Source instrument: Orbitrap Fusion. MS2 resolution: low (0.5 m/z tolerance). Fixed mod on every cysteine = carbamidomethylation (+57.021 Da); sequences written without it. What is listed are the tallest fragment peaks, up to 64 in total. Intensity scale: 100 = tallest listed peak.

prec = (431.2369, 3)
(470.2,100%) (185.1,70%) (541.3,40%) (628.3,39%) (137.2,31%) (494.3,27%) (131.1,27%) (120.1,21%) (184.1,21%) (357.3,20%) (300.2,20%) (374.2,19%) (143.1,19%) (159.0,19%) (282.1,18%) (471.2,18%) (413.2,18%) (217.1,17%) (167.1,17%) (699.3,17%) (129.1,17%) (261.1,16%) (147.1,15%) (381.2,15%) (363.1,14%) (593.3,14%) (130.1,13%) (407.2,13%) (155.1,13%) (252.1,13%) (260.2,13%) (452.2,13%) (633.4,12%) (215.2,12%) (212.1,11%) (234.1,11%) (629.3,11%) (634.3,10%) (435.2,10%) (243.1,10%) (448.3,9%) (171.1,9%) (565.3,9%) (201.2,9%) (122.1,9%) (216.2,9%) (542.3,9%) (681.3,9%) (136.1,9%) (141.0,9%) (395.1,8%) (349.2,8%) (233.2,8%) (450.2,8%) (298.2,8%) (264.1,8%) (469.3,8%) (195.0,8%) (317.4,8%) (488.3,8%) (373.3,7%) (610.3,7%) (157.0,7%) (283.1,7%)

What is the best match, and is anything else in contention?
DK[Label:13C(6)15N(2)]ELVASAGLDR[Label:13C(6)15N(4)] (prob. 0.99)

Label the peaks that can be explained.
470.2 → y4
185.1 → y1
541.3 → y5
628.3 → y6
494.3 → b4
300.2 → y2
282.1 → y2-18
471.2 → y4 13C
413.2 → y3
699.3 → y7
381.2 → b3
363.1 → b3-18
593.3 → b5
252.1 → b2
452.2 → y4-18
234.1 → b2-18
629.3 → y6 13C
542.3 → y5 13C
610.3 → y6-18